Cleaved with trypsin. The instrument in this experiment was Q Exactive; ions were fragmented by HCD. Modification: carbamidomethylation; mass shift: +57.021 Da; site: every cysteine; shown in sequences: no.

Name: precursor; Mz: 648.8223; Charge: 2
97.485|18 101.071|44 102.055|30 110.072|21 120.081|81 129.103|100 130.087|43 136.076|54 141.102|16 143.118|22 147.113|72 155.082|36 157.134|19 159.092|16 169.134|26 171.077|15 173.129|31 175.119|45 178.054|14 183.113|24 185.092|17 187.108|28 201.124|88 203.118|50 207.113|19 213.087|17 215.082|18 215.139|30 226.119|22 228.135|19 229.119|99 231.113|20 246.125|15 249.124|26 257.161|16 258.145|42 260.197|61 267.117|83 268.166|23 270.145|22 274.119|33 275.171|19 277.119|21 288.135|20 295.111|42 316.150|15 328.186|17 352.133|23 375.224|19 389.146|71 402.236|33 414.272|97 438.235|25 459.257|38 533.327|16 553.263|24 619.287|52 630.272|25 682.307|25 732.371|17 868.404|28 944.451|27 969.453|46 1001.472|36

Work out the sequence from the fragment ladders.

A neutral mass of 1295.630 Da follows from the precursor at m/z 648.8223 with charge 2+.

Start at 19.018 (water plus a proton) and follow the y series from the C-terminus:
y1 147.113: +128.095 = K
y2 275.171: +128.058 = Q
y3 438.235: +163.064 = Y
y4 553.263: +115.028 = D
y5 682.307: +129.044 = E
y? 868.404: +186.097 = perhaps W, or S + V (order unknown)
y? 969.453: +101.049 = T
How far from the last y ion to MH+? 327.18 = a gap that this step does not resolve

The b-ion series, read from the N-terminus, with a start of 1.007 (one proton):
b2 229.119: +228.112 = perhaps D + L/I, or E + V, or M + P (order unknown)
b3 328.186: +99.067 = V

The steps fix <228.112>VT<186.097>EDYQK, where a mass stands for residues that they leave open.

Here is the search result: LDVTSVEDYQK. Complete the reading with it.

228.112 Da is LD, whose residues add up to 228.111.
186.097 Da is SV, whose residues add up to 186.100.
Peptide mass: 1295.625 Da (calculated).

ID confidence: high
Identified fragments: 129.103 [y1-18], 229.119 [b2], 201.124 [a2], 147.113 [y1], 136.076 [immonium Y], 969.453 [y8], 101.071 [immonium Q], 130.087 [y1-17], 258.145 [y2-17], 102.055 [immonium E], 868.404 [y7], 682.307 [y5], 438.235 [y3], 553.263 [y4], 275.171 [y2], 328.186 [b3], 257.161 [y2-18], 316.150 [internal DVT]